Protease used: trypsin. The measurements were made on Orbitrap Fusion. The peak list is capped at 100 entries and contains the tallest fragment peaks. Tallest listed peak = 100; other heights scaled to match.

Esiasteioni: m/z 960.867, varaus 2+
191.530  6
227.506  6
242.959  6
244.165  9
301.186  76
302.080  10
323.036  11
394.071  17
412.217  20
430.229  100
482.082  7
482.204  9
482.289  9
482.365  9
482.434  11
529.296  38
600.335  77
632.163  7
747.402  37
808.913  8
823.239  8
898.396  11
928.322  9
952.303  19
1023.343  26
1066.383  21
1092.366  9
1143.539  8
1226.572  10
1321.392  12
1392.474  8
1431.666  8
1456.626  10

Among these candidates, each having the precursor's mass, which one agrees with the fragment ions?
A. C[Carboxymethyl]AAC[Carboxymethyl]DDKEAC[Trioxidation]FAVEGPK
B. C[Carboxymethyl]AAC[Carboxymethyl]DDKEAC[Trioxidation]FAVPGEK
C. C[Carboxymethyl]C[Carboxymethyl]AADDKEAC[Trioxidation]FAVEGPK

C[Carboxymethyl]C[Carboxymethyl]AADDKEAC[Trioxidation]FAVEGPK (C).

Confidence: 90%
Labelled peaks:
y2 +PK 244.165
y3 +G 301.186
y4 +E 430.229
y5 +V 529.296
y6 +A 600.335
y7 +F 747.402
y8 +C[Trioxidation] 898.396
y11 +KEA 1226.572
y13 +DD 1456.626
b2 +C[Carboxymethyl]C[Carboxymethyl] 323.036
b3 +A 394.071
b8 952.303
b9 +A 1023.343
b11 +C[Trioxidation]F 1321.392
y4-H2O 412.217